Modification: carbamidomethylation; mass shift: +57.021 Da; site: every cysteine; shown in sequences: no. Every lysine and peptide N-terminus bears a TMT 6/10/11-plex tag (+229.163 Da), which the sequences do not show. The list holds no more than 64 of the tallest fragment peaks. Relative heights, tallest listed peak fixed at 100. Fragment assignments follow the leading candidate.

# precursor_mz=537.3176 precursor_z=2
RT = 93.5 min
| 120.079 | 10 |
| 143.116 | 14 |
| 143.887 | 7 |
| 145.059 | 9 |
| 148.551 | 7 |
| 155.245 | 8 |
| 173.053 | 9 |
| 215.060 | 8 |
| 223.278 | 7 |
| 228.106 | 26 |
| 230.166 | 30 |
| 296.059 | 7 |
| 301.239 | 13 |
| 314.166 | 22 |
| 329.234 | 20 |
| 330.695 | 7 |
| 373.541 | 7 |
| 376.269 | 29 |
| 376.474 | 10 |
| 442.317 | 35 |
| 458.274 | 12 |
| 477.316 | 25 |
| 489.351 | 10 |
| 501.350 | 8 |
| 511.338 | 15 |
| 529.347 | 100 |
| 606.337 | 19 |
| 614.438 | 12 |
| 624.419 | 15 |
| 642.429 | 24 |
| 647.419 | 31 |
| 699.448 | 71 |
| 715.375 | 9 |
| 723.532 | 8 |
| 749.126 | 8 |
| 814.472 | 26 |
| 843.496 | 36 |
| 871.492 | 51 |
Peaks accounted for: 145.059 int(GD-CO); 173.053 int(GD); 230.166 tag ion; 301.239 a1; 329.234 b1; 442.317 b2; 501.350 a3; 511.338 b3-H2O; 529.347 b3; 614.438 a4; 624.419 b4-H2O; 642.429 b4; 699.448 b5; 814.472 b6; 843.496 a7; 871.492 b7
ID: VLSIGDGIA
Match probability: 99%
Alternatives: -
Formula: C45[13C]4H85N10[15N]O15
Error: -11.6 ppm
Intensity explained: 62%
Backbone bonds with an ion: 7 of 8
From protein: ATP synthase F(1) complex subunit alpha, mitochondrial (Atp5f1a, Q03265)
Location: 74-82
Organism: Mus musculus
Observed mass: 1072.621 Da
Peptide ends: one end was not made by the enzyme

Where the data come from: The sample is from Mus musculus. The sample was digested using trypsin. Fragmentation was carried out by HCD, with Orbitrap Exploris 240 as the instrument.